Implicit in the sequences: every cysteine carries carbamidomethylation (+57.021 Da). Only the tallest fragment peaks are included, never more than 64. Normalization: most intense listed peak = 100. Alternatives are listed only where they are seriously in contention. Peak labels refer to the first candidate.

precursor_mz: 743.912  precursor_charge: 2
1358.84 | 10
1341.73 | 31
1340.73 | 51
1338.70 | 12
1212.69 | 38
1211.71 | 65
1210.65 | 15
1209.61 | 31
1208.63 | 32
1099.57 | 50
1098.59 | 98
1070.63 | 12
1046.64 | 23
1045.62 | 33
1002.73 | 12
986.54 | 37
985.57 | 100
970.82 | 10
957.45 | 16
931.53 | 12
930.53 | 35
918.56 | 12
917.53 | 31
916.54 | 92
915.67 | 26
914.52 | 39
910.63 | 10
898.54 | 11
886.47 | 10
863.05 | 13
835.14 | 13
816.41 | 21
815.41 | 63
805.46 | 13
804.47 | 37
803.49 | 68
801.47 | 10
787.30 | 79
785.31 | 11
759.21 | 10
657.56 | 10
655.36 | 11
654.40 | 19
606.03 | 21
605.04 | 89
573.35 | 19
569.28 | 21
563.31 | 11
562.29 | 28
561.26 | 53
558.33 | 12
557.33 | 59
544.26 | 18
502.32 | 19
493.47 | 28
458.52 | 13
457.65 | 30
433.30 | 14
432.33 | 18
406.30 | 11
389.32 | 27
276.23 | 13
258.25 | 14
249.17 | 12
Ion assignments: y2 276.23 | y3 389.32 | y4 502.32 | y5 573.35 | y7 801.47 | y8 930.53 | y9 1045.62 | b5 557.33 | b7 815.41 | b8 914.52 | b9 985.57 | b9^2+ 493.47 | b10 1098.59 | b11 1211.71 | b12 1340.73 | y2-18 258.25 | y6-18 654.40 | a8 886.47 | a10 1070.63 | b5 isotope 558.33 | b7 isotope 816.41 | b8 isotope 915.67 | y8 isotope 931.53 | b9 isotope 986.54 | y9 isotope 1046.64 | b10 isotope 1099.57 | b11 isotope 1212.69 | b12 isotope 1341.73
Match: RALTDEEVALLEK [0.99]
Elemental formula: C64H111N17O23; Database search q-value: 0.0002; Protein: Gamma carbonic anhydrase family protein (B9G79_08725, A0A1Z3N844); Precursor neutral mass: 1485.809 Da; Residues whose order the peaks leave open: R1-T4

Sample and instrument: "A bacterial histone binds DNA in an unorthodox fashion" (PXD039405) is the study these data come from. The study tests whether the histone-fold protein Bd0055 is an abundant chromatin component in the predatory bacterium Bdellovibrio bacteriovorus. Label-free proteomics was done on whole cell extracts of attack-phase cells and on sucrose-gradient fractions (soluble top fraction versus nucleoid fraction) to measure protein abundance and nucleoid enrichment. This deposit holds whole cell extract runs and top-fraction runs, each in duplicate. Whole cell extracts or sucrose-gradient fractions digested with LysC/trypsin (iST PreOmics kit); nano-LC C18 with DMSO/formic acid gradients; data-dependent positive mode on Q Exactive (HCD) or LTQ Orbitrap Velos (CID); MaxQuant label-free quantification. Proteolytic enzyme: trypsin. Fragmented using CID. Expect fragment mass errors of up to 0.5 m/z.